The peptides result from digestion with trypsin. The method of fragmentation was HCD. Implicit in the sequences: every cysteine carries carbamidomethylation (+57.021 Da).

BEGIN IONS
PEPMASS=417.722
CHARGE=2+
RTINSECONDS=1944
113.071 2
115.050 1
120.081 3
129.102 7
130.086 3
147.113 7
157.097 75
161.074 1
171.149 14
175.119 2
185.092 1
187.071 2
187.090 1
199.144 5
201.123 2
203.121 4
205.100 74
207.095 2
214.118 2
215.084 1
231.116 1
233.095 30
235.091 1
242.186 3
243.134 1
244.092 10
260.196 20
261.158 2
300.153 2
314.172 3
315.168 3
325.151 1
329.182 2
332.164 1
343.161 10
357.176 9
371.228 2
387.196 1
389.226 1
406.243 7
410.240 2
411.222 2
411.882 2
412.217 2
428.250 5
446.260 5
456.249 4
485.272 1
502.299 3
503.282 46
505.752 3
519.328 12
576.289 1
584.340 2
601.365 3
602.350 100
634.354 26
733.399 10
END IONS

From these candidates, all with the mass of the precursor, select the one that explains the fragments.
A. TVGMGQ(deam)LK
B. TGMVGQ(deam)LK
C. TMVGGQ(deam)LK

C fits best. Ion matches (b and y): 5 for A, 4 for B and 7 for C.

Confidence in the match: confident, 99%
Fragment assignments:
ion	m/z
internal GG	115.050
y1-H2O+	129.102
y1-NH3+	130.086
y1+	147.113
internal VG	157.097
internal GQ(deam)	187.071
internal MV-CO	203.121
a2+	205.100
internal VGG	214.118
b2-H2O+	215.084
internal MV	231.116
b2+	233.095
y2-H2O+	242.186
internal Q(deam)L	243.134
internal GGQ(deam)	244.092
y2+	260.196
internal GQ(deam)L	300.153
b3+	332.164
internal VGGQ(deam)	343.161
internal GGQ(deam)L	357.176
y3-H2O+	371.228
y4-H2O+	428.250
y4+	446.260
y5+	503.282
y6+	602.350